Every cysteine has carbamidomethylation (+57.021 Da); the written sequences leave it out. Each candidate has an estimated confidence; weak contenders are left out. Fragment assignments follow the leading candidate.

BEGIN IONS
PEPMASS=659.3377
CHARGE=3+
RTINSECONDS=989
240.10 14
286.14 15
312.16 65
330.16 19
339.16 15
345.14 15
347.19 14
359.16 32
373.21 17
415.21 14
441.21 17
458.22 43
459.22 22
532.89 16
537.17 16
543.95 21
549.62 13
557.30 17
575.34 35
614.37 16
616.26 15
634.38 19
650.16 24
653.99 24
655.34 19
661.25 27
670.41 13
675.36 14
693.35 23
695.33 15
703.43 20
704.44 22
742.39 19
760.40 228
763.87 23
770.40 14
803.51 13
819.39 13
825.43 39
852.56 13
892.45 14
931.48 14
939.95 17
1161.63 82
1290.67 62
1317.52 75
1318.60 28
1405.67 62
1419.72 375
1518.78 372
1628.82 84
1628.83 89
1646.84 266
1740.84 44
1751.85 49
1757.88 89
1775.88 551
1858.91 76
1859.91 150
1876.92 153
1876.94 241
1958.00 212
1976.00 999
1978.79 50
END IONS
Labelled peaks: {"y5+": 575.34, "y6+": 703.43, "y10+": 1161.63, "y11+": 1290.67, "y12+": 1419.72, "y13+": 1518.78, "y14+": 1646.84, "y14+++": 549.62, "y15+": 1775.88, "y16+": 1876.94, "b3+": 330.16, "b4+": 458.22, "b5+": 557.30, "y14-H2O+": 1628.83, "y15-H2O+": 1757.88, "y16-H2O+": 1858.91, "y16-NH3+": 1859.91, "b3-H2O+": 312.16, "p+": 1976.00}
Sequence: VTEQVEEEETVKDIISK - 99%
Elemental formula: C84H142N20O34; Monoisotopic mass: 1974.9997 Da; Error: -4.3 ppm; Matched intensity: 69%; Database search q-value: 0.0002; Protein match: Ferritin (Amuc_1703, B2UM77); Location: 119-135; Taxon: Akkermansia muciniphila; Neutral mass: 1974.991 Da; Residues whose order the peaks leave open: E8-V11, D13-K17

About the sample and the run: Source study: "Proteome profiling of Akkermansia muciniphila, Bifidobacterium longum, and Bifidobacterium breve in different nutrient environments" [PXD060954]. The specimen is from Akkermansia muciniphila ATCC BAA-835. Proteins were subjected to digestion with trypsin. Acquired on timsTOF Pro.